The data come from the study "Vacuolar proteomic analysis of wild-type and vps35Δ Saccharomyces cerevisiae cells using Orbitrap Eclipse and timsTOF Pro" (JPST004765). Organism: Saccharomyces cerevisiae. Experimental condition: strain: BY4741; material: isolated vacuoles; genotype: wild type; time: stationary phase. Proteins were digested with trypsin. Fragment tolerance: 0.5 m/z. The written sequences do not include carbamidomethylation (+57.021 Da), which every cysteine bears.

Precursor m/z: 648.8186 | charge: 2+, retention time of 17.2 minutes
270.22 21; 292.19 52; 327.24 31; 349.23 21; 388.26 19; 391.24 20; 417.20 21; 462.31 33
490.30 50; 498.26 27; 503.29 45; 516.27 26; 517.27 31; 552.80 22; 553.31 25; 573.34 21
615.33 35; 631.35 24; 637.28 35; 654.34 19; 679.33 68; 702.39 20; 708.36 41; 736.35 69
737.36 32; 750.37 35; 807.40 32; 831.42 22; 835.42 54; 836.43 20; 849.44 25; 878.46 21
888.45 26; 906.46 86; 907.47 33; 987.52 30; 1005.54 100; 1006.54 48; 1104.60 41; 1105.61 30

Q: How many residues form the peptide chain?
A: It contains 11 residues.

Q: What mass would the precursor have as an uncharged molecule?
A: In daltons, 1295.623, from (m/z − 1.00728) × 2.

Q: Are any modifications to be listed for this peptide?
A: No modification to report.

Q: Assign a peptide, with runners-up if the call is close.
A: KYGLNQMADEK
Confidence in the match: very likely, 85%
Next best: nothing close

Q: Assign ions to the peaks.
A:
* 292.19 = b2
* 349.23 = b3
* 391.24 = y3
* 462.31 = b4 or y4
* 503.29 = y9(2+)
* 835.42 = y7
* 836.43 = y7+i
* 878.46 = a8
* 888.45 = b8-18
* 906.46 = b8
* 907.47 = b8+i
* 1005.54 = y9
* 1006.54 = y9+i

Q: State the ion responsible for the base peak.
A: Assignment for m/z 1005.54: y9, i.e. the last 9 residues (GLNQMADEK), charge 1+.

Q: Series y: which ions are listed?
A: y3, y7 and y9.